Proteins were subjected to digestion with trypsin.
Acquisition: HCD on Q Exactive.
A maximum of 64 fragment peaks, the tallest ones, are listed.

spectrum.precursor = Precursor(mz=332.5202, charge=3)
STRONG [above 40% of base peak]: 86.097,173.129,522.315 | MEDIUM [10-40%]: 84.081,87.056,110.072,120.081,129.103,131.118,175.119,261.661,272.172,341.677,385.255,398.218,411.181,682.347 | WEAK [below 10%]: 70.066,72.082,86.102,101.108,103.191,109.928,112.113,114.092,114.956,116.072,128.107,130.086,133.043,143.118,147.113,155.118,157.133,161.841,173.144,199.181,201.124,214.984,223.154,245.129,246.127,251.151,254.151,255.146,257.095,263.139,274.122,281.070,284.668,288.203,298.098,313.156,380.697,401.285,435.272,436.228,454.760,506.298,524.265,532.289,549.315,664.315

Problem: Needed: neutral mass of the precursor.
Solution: Computed: 994.539 Da. Method: (m/z − 1.00728) × 3.

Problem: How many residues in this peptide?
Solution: It has 8 residues.

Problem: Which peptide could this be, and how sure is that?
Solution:
* SLLC(cam)HLPR | 99%

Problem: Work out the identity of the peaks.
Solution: y1 (175.119); y2 (272.172); y3 (385.255); y4 (522.315); y4^2 (261.661); y5 (682.347); y5^2 (341.677); y6^2 (398.218); y7^2 (454.760); b2 (201.124); y2-NH3 (255.146); a2 (173.129); int HL-CO (223.154); int LC(cam)-CO (246.127); int HL (251.151); int LC(cam) (274.122); int C(cam)H (298.098); int LC(cam)H (411.181); int LLC(cam)H (524.265); imm(P) (70.066); imm(L/I) (86.097); imm(H) (110.072); imm(C(cam)) (133.043)